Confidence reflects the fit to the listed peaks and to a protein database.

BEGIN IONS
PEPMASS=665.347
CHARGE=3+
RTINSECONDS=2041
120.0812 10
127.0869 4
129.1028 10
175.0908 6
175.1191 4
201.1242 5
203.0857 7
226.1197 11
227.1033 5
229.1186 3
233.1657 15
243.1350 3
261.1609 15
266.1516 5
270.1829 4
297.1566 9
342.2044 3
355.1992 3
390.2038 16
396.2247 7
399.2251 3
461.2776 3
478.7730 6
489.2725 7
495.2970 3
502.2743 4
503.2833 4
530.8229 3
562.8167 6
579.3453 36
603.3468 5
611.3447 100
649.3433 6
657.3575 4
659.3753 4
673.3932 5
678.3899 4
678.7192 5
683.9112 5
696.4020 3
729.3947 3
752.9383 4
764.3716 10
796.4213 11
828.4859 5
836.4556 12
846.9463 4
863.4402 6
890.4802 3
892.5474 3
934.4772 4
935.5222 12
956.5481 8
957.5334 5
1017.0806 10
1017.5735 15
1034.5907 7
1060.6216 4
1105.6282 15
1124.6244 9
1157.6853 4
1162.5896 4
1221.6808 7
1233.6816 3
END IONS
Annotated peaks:
| m/z | ion |
|---|---|
| 175.1191 | y1 |
| 502.2743 | y4 |
| 649.3433 | y5 |
| 764.3716 | y6 |
| 863.4402 | y7 |
| 934.4772 | y8 |
| 1162.5896 | y10 |
| 796.4213 | y14^2 |
| 846.9463 | y15^2 |
| 203.0857 | b2 |
| 175.0908 | a2 |
| 120.0812 | imm. F |
Sequences that fit:
- AMVTPFGKDLAVDFQQAR [highly likely]
Monoisotopic mass: 1993.0091 Da; Share of listed intensity explained: 14%; Protein: 4-hydroxy-tetrahydrodipicolinate synthase (dapA, A0A1M6B6J5); Peptide ends: one end was not made by the enzyme; Stretches of unproven order: A1-M2, P5-K8, D9-L10, Q15-A17

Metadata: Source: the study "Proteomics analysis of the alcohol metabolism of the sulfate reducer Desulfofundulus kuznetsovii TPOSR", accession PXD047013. Sampled organism(s): Desulfofundulus sp. TPOSR. The sample: strain: TPOSR (DSM 110707); genome: GCF_011393055.1; material: cells; treatment: lactate (20 mM) as electron donor; time: mid-exponential phase. The proteins had been digested by trypsin. The instrument in this experiment was Orbitrap Exploris 480; ions were fragmented by HCD.